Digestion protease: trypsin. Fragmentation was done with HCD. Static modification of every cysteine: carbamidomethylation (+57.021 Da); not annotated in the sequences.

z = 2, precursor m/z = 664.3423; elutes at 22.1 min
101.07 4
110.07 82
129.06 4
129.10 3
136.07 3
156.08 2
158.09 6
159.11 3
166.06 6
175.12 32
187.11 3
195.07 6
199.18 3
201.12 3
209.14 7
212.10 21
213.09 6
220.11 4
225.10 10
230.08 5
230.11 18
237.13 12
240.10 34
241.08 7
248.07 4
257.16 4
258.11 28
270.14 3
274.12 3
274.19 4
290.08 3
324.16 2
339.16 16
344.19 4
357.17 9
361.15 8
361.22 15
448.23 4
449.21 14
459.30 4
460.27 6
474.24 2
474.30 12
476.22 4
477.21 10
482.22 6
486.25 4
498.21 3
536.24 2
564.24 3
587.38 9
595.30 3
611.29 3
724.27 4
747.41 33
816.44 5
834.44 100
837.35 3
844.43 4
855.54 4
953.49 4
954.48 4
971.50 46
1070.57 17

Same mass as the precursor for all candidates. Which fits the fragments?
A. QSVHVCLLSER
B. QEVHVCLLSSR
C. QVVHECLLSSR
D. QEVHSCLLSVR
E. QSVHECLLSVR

QEVHSCLLSVR, choice D. b and y ions with a match: 1 for A, 7 for B, 1 for C, 12 for D and 6 for E.

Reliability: high, 99%
Annotated peaks: {"834.44": "y7", "110.07": "Imm-H", "971.50": "y8", "240.10": "b2-H2O", "747.41": "y6", "175.12": "y1", "258.11": "b2", "230.11": "a2", "1070.57": "y9", "339.16": "b3-H2O", "361.22": "y3", "474.30": "y4", "237.13": "int VH", "477.21": "b4-NH3", "225.10": "int HS", "587.38": "y5", "357.17": "b3", "361.15": "int SCL", "241.08": "b2-NH3", "209.14": "int VH-CO", "158.09": "y1-NH3", "816.44": "y7-H2O", "274.19": "y2", "344.19": "y3-NH3", "257.16": "y2-NH3", "101.07": "a1", "953.49": "y8-H2O", "486.25": "y8++", "248.07": "int SC", "476.22": "b4-H2O", "724.27": "b6-NH3", "954.48": "y8-NH3", "159.11": "int SV-CO", "498.21": "int HSCL", "564.24": "b5-NH3", "837.35": "b7-NH3", "274.12": "int CL", "187.11": "int SV", "201.12": "int LS", "474.24": "int SCLL", "324.16": "int VHS"}